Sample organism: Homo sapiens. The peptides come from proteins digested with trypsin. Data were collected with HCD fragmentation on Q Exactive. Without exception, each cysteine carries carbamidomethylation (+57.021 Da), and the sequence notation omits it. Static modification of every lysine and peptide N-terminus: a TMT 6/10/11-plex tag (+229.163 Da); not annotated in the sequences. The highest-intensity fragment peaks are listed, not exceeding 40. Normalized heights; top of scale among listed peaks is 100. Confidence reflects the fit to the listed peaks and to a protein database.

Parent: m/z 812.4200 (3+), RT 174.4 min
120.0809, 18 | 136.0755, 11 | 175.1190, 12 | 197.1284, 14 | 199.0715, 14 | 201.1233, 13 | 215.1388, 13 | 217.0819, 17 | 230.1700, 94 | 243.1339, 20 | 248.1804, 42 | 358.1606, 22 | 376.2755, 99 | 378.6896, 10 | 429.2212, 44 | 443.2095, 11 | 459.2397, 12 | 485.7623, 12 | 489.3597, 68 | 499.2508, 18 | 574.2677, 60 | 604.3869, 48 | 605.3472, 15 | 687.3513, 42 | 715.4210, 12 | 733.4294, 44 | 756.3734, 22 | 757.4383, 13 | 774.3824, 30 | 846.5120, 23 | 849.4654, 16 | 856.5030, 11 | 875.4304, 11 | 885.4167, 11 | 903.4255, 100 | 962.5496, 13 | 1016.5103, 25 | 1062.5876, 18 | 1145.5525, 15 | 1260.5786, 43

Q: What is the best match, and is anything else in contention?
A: NDDISELEDLSELEDLK
Estimated confidence: 0.99

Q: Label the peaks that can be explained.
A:
376.28: y1+
489.36: y2+
604.39: y3+
733.43: y4+
846.51: y5+
1062.59: y7+
459.24: b2+
574.27: b3+
687.35: b4+
774.38: b5+
903.43: b6+
1016.51: b7+
1145.55: b8+
1260.58: b9+
715.42: y4-H2O+
756.37: b5-H2O+
885.42: b6-H2O+
875.43: a6+
199.07: int SE-H2O
201.12: int IS
215.14: int EL-CO
217.08: int SE
243.13: int EL
358.16: int LED
230.17: whole tag

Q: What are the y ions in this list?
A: y1, y2, y3, y4, y5 and y7.

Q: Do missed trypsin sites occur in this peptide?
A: Missed cleavages: none.

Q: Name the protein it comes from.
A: SWI/SNF-related matrix-associated actin-dependent regulator of chromatin subfamily A containing DEAD/H box 1 (SMARCAD1, Q9H4L7), residues 142 to 158.